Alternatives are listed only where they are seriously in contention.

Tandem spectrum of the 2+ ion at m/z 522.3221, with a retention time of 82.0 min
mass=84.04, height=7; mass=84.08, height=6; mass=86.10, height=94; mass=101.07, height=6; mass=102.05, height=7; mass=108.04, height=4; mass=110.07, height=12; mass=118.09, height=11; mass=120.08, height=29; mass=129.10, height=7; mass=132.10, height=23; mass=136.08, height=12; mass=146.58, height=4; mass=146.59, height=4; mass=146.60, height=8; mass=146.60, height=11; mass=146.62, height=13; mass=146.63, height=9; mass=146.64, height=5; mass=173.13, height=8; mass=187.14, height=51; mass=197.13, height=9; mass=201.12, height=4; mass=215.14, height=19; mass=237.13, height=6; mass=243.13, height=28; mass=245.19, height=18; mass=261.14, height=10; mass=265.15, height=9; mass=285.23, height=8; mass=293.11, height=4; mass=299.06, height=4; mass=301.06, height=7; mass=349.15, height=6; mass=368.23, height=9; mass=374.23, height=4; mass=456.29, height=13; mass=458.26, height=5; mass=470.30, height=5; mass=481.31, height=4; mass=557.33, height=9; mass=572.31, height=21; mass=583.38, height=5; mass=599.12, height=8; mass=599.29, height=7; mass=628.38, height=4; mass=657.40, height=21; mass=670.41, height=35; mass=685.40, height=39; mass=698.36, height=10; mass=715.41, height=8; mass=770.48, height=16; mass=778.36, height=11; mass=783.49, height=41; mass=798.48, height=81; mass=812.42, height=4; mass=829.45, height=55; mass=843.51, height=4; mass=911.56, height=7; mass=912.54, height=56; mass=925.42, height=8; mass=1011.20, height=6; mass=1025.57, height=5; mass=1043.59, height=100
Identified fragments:
| m/z | ion |
|---|---|
| 86.10 | imm(L/I) |
| 912.54 | b8 |
| 783.49 | b7 |
| 670.41 | b6 |
| 243.13 | y2-H2O |
| 132.10 | y1 |
| 261.14 | y2 |
| 557.33 | b5 |
| 173.13 | a2 |
| 84.04 | imm(E-H2O) |
| 102.05 | imm(E) |
| 84.08 | imm(K-NH3) |
| 470.30 | y8-NH3^2+ |
| 458.26 | b4 |
| 201.12 | b2 |
| 374.23 | y3 |
| 843.51 | y7 |
Matches:
#1 SLKEVIIEL - firm
Modified residues: none; Molecular formula: C48H86N10O15; Theoretical neutral mass: 1042.6274 Da; Error: +2.1 ppm; Matched intensity: 33%; Precursor neutral mass: 1042.630 Da; Order taken from the database: S1-L2, K3-E4
Probably mixed in: TLNSFIHVL [z=2] - b2 215.14, y3 368.23, y4 481.31, y5 628.38, y6 715.41, y7 829.45

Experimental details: The material is from Homo sapiens. Conditions of this sample: run type: fraction series; strain: SK-N-MC expressing HLA-A*02:01; material: cells; health: Ewing sarcoma; treatment: untreated; extract: HLA class I peptides (bb7.2 immunoprecipitation); fraction: 3. Enzyme: none (no digestion step). Source instrument: Orbitrap Fusion.